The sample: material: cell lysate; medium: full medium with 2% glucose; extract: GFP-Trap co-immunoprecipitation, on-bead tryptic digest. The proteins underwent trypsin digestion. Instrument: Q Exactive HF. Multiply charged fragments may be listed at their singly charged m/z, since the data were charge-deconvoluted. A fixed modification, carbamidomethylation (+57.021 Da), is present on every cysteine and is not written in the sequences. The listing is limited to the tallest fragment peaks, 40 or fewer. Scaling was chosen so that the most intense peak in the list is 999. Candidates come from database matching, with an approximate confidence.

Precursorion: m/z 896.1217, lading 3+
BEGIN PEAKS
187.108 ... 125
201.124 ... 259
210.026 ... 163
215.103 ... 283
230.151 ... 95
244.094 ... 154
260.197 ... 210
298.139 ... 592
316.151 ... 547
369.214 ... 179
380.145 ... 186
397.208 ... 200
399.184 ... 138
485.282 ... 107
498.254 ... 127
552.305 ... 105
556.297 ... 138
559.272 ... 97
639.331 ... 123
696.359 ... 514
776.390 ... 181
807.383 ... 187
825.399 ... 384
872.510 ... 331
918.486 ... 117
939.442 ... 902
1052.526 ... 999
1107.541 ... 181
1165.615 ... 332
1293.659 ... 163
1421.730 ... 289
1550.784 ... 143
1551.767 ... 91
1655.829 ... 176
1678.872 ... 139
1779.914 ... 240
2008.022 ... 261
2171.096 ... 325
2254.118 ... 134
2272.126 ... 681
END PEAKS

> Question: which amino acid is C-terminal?
K, that is, lysine.

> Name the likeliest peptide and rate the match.
1. VDTVTYDLTKEGAQILNEGSYEIK | 99%

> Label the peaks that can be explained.
187.108 a2 | 201.124 internal TV | 215.103 b2 | 230.151 internal TK | 244.094 internal NE | 260.197 y2 | 298.139 b3-H2O | 316.151 b3 | 380.145 internal TYD | 397.208 b4-H2O | 498.254 b5-H2O | 552.305 y4 | 639.331 y5 | 696.359 y6 | 807.383 y7-H2O | 825.399 y7 | 939.442 y8 | 1052.526 y9 | 1165.615 y10 | 1293.659 y11 | 1421.730 y13 | 1550.784 y14 | 1678.872 y15 | 1779.914 y16 | 2008.022 y18 | 2171.096 y19 | 2254.118 y20-H2O | 2272.126 y20